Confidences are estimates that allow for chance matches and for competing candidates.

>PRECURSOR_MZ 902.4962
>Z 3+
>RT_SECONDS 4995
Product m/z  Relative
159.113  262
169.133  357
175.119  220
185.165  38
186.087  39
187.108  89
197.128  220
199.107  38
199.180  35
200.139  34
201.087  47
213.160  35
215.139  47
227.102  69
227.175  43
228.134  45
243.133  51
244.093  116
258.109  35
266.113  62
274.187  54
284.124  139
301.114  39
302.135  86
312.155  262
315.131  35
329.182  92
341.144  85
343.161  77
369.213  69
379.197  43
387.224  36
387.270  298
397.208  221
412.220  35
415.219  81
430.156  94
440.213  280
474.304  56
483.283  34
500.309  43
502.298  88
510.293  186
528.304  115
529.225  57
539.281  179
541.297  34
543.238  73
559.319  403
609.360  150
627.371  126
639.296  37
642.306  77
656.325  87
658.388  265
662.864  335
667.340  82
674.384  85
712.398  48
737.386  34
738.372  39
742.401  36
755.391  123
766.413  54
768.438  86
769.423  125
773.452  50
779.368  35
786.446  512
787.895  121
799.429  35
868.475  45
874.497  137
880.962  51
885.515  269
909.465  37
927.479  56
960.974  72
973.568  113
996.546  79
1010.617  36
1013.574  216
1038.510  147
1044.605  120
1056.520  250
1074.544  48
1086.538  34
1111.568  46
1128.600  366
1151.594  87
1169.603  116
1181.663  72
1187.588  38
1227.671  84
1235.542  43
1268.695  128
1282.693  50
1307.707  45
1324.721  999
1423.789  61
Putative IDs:
1) EATLLVDGQELLVPVDQVQVGDLVR	0.99
Formula: C119H201N31O40
Precursor error: +0.8 ppm
Share of listed intensity explained: 75%
Bonds covered: 22 of 24
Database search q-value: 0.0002
From protein: Probable copper-exporting P-type ATPase V (ctpV, P9WPS3)
Protein positions: 263-287
Neutral mass: 2704.467 Da
Residues whose order the peaks leave open: E1-A2, G8-Q9
Peak labels: 1324.72 y12; 786.45 y7; 559.32 y5; 1128.60 y10; 169.13 internal-VP-CO; 662.86 y12^2; 387.27 y3; 440.21 internal-PVDQ; 885.52 y8; 658.39 y6; 312.16 internal-PVD; 1056.52 b10; 397.21 b4-H2O; 175.12 y1; 197.13 internal-VP; 1013.57 y9; 510.29 b5-H2O; 539.28 internal-PVDQV; 609.36 b6-H2O; 1038.51 b10-H2O; 284.12 b3-H2O; 627.37 b6; 769.42 y7-NH3; 1169.60 b11; 244.09 internal-DQ; 528.30 b5; 430.16 internal-DGQE; 502.30 y4; 1151.59 b11-H2O; 302.14 b3; 768.44 y7-H2O; 1227.67 y11; 667.34 internal-PVDQVQ; 415.22 b4; 996.55 y9-NH3; 343.16 internal-VDQ; 1423.79 y13; 927.48 b9; 274.19 y2; 243.13 internal-EL; 1282.69 b12; 712.40 y13^2; 201.09 b2; 215.14 internal-TL; 1111.57 y10-NH3; 228.13 internal-QV; 227.18 internal-LL; 500.31 a5; 186.09 internal-GQ; 301.11 internal-DGQ; 185.17 internal-LV-CO; 909.47 b9-H2O; 387.22 a4; 742.40 b7; 315.13 internal-GQE; 213.16 internal-LV; 258.11 internal-QE; 199.18 internal-LL-CO; 200.14 internal-QV-CO
Likely also present: SVANYHLM(ox)SDTPENLC(cam)YETVSHAVTVAESVIR, 4+, precursor 902.93. Ions: 187.11 b2; 474.30 y4; 674.38 y6; 773.45 y7; 874.50 y8; 973.57 y9; 1044.61 y10; 1181.66 y11; 1235.54 b11; 1268.70 y12

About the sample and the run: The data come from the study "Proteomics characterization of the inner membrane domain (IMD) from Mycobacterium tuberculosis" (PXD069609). Taxon: Mycobacterium tuberculosis TBR27. Sample conditions: material: inner membrane domain fraction; medium: Middlebrook 7H9 with OADC. The protease here was trypsin. Instrument | Q Exactive.